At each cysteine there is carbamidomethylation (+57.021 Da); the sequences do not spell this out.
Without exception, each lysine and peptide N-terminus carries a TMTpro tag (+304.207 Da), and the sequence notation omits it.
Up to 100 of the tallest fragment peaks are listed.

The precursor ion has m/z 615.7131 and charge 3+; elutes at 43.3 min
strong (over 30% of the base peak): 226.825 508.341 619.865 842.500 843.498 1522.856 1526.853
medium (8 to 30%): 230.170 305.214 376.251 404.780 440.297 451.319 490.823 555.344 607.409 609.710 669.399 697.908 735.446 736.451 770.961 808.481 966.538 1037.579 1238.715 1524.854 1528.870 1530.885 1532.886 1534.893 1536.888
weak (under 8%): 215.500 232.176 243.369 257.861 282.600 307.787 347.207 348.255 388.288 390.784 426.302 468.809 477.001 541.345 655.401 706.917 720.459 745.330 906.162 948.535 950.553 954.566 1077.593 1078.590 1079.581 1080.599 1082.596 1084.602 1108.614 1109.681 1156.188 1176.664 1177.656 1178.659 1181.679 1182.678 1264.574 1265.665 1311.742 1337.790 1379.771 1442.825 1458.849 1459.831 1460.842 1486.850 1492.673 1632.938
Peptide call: AKATEEVGK
Assignment confidence: very strong
Chemical formula: C63[13C]21H144N14[15N]6O24
Bond coverage: 8 of 8
Protein's organism: Bdellovibrio bacteriovorus
Measured neutral mass: 1844.117 Da
Order not fixed by the main ion series: none
Ion assignments: y1 (451.319), y2 (508.341), y3 (607.409), y4 (736.451), y6 (966.538), y7 (1037.579), y8^2 (735.446), b1 (376.251), b2^2 (404.780), b3^2 (440.297), b4^2 (490.823), b5 (1109.681), b5^2 (555.344), b6 (1238.715), b6^2 (619.865), b7 (1337.790), b7^2 (669.399), b8^2 (697.908), y6-H2O (948.535), a1 (348.255), parent-H2O^3 (609.710), whole tag (305.214)

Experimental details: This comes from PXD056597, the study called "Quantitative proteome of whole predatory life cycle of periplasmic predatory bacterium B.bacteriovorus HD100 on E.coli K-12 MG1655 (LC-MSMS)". Species of origin: Bdellovibrio bacteriovorus HD100. Recorded for this sample: strain: HD100 and K-12 MG1655; material: cell pellet; genotype: wild type; medium: Ca/HEPES buffer. Digestion of the proteins employed trypsin. The mass spectrometer was Orbitrap Fusion Lumos.